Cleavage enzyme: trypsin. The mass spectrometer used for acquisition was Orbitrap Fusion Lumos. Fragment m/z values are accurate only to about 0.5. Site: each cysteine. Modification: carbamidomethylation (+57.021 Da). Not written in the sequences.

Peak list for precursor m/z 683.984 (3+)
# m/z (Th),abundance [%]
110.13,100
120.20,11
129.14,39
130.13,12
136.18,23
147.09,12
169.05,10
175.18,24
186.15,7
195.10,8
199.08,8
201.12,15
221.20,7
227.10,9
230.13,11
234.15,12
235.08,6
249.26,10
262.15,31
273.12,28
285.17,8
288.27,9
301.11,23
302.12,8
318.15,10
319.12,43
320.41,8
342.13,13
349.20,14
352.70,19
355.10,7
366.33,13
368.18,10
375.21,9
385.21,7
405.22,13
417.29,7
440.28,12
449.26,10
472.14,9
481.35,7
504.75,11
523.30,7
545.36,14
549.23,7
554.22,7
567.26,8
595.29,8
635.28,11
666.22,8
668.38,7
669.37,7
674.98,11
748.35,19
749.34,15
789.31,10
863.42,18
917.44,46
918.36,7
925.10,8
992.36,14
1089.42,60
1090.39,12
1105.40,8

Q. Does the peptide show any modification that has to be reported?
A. Yes - oxidation on M3.

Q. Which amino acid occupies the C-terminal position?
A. Arginine [R].

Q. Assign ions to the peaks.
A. 175.18: y1; 405.22: y3; 635.28: y5; 318.15: y5++; 748.35: y6; 863.42: y7; 992.36: y8; 1089.42: y9; 545.36: y9++; 440.28: y11+++; 301.11: b2; 595.29: b4; 417.29: b6++; 481.35: b7++; 273.12: a2; 567.26: a4; 110.13: imm(H); 120.20: imm(F); 136.18: imm(Y); 1090.39: y9 13C

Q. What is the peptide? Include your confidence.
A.
* HYM[Oxidation]FHTKPEDLTETER | firm

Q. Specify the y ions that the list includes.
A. y1, y3, y5, y6, y7, y8, y9 and y11.

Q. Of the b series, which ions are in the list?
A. b2, b4, b6 and b7.